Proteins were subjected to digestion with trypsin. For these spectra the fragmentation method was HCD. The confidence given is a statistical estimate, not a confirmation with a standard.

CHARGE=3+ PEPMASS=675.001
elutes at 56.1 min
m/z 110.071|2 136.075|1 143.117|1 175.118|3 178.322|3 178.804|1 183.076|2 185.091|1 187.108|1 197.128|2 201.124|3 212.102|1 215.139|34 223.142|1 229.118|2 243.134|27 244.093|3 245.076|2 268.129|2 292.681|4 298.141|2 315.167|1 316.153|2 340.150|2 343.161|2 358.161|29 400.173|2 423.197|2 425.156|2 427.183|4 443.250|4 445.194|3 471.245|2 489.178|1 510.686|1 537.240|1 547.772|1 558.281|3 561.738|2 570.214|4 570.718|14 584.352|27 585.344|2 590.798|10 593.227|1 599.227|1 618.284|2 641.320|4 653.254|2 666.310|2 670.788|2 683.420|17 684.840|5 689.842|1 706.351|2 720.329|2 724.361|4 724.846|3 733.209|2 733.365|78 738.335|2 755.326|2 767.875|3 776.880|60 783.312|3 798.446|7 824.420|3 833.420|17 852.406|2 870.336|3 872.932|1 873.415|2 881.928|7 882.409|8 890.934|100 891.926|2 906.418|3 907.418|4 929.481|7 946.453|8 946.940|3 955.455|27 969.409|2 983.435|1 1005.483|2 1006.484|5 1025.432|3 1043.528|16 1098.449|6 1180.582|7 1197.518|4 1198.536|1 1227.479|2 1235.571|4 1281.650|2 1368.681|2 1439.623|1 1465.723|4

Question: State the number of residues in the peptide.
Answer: The peptide is 18 residues long.

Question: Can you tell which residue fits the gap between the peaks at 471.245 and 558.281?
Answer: The two peaks differ by 87.036; this matches serine (S), residue mass 87.032.

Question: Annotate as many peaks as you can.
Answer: 110.071 imm(H); 175.118 y1; 185.091 internal-SP; 197.128 internal-VP; 201.124 internal-LS; 212.102 internal-PN; 215.139 a2; 229.118 internal-DL; 243.134 b2; 245.076 internal-ED; 292.681 y5^2; 298.141 internal-DLS-18; 316.153 internal-DLS; 340.150 b3-18; 358.161 b3; 423.197 internal-PSTH; 443.250 a4; 445.194 internal-EDLS; 471.245 b4; 537.240 internal-PSTHN; 558.281 b5; 584.352 y5; 590.798 y10^2; 641.320 y11^2; 670.788 b12^2; 683.420 y6; 684.840 y12^2; 720.329 b13^2; 724.361 b7-18; 724.846 y13-17^2; 733.365 y13^2; 767.875 y14-18^2; 776.880 y14^2; 798.446 y7; 824.420 y15-18^2; 833.420 y15^2; 881.928 y16-18^2; 890.934 y16^2; 929.481 y8; 946.453 y17-18^2; 946.940 y17-17^2; 955.455 y17^2; 1043.528 y9; 1180.582 y10; 1281.650 y11; 1368.681 y12; 1465.723 y13

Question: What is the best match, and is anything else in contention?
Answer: LEDLSPSTHNMDVPNVVR
Conf.: 99%
Probably mixed in: GADVVDSLEASER/2 at m/z 674.32, with 244.093 b3; 343.161 b4; 906.418 y8; 1005.483 y9